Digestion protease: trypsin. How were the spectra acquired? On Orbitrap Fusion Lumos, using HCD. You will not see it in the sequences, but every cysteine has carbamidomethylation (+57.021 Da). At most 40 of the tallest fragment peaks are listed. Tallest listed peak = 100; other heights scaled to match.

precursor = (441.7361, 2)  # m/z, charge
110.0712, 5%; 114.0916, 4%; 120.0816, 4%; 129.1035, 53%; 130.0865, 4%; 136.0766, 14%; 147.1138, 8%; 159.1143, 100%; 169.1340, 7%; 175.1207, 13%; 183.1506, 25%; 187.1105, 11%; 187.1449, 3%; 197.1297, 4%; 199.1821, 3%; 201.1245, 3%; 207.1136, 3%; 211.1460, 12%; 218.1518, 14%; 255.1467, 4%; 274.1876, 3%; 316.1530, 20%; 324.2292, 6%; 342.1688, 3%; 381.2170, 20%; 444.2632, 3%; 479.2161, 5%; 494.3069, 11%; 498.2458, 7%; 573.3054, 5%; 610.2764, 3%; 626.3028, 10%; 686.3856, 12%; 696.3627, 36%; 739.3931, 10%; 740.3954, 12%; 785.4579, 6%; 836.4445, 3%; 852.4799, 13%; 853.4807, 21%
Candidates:
  SVSDIYAK (0.99)
PTMs: none | Elemental formula: C39H63N9O14 | Precursor mass error: +9.3 ppm | Bonds covered: 5 of 7 | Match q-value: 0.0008 | Precursor neutral mass: 881.458 Da | Stretches of unproven order: S1-V2, S3-D4
Ion assignments: 129.10 [y1-H2O], 130.09 [y1-NH3], 136.08 [Imm-Y], 147.11 [y1], 159.11 [a2], 187.11 [b2], 201.12 [y2-NH3], 218.15 [y2], 316.15 [internal SDI], 381.22 [y3], 479.22 [internal SDIY], 494.31 [y4], 696.36 [y6]